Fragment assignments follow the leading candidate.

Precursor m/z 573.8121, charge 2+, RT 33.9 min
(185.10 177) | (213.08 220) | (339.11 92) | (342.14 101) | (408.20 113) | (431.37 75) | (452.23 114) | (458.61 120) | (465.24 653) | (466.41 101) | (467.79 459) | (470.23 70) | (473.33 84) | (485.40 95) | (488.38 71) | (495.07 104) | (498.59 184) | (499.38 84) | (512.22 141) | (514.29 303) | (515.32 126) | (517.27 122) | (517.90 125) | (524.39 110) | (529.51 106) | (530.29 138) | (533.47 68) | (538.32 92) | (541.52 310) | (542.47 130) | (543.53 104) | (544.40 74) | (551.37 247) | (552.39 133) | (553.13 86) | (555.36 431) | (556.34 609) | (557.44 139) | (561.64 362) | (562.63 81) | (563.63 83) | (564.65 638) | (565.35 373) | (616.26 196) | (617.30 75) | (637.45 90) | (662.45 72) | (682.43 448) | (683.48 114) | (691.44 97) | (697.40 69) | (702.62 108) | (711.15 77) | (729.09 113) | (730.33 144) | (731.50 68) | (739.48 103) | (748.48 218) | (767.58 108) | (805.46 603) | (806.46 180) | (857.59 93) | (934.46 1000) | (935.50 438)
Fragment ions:
185.10 a2
213.08 b2
342.14 b3
408.20 y3
465.24 y4
466.41 y4 13C
467.79 y9^2
517.27 y10^2
551.37 b6-18
564.65 parent-18^2
682.43 b7
683.48 b7 13C
691.44 y6
739.48 b8
748.48 y7
805.46 y8
806.46 y8 13C
934.46 y9
935.50 y9 13C
Peptide: LVEGGILGNM(ox)K (confidence 0.99)
Elemental formula: C49H87N13O16S | Error: -1.6 ppm | Explained intensity: 48% | Cleavages seen: 7 of 10 | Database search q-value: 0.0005 | Neutral mass: 1145.610 Da

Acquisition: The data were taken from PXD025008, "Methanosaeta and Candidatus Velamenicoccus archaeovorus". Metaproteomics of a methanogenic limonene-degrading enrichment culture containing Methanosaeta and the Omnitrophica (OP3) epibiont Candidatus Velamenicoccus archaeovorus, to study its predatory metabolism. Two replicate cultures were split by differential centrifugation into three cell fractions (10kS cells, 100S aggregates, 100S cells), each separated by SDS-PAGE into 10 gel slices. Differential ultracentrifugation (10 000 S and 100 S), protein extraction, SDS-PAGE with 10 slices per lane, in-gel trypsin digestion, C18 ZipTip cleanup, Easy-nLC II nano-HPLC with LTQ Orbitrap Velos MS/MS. Recorded for this sample: run type: fraction series; organism: Methanosaeta and Candidatus Velamenicoccus archaeovorus (enrichment culture); material: cells; medium: methanogenic medium with limonene as carbon source; fraction: gel slice 02. Proteolytic enzyme: trypsin. The instrument was LTQ Orbitrap Velos, and the fragmentation method was CID. Low-resolution MS/MS; allow 0.5 m/z on fragment masses.